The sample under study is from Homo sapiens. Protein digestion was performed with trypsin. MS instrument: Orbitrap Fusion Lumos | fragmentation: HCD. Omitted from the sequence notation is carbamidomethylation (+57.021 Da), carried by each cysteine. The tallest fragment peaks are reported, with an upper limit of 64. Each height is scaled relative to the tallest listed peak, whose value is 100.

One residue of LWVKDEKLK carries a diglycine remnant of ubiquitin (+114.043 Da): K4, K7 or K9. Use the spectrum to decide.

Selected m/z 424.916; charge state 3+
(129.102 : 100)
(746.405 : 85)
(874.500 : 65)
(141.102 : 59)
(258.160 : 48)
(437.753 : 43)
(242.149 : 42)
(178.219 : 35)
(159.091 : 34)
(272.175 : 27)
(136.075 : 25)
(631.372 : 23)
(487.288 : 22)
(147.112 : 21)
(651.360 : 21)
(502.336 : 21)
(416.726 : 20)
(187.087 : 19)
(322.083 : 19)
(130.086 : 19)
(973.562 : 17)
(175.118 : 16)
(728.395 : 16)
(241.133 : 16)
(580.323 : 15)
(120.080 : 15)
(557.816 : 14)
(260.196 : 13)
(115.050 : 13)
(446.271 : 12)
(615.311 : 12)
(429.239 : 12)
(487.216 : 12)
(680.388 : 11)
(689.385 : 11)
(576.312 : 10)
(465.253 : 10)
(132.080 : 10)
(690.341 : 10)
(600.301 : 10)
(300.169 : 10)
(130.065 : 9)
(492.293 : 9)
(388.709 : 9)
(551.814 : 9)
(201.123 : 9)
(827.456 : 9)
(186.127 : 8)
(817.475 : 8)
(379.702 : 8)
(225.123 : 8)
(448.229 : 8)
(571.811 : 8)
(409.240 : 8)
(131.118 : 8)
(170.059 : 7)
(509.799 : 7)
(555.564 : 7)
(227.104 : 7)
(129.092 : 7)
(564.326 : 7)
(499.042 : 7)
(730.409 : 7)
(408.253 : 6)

Assigned site K7: LWVKDEK(gg)LK. A modification at K7 accounts for y1 at 147.112 and y2 at 260.196, whereas one at K9 does not. y3 at 502.336, y4 at 631.372 and y5 at 746.405 can be matched with the modification on K7, but not with it on K4.

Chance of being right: 99%
Ions assigned: 147.112 -> y1 | 260.196 -> y2 | 502.336 -> y3 | 631.372 -> y4 | 746.405 -> y5 | 874.500 -> y6 | 437.753 -> y6²⁺ | 973.562 -> y7 | 487.288 -> y7²⁺ | 580.323 -> y8²⁺ | 300.169 -> b2 | 129.102 -> y1-H2O | 130.086 -> y1-NH3 | 728.395 -> y5-H2O | 429.239 -> y6-NH3²⁺ | 571.811 -> y8-NH3²⁺ | 272.175 -> a2 | 487.216 -> internal DEK(gg) | 600.301 -> internal DEK(gg)L | 615.311 -> internal KDEK(gg) | 159.091 -> W immonium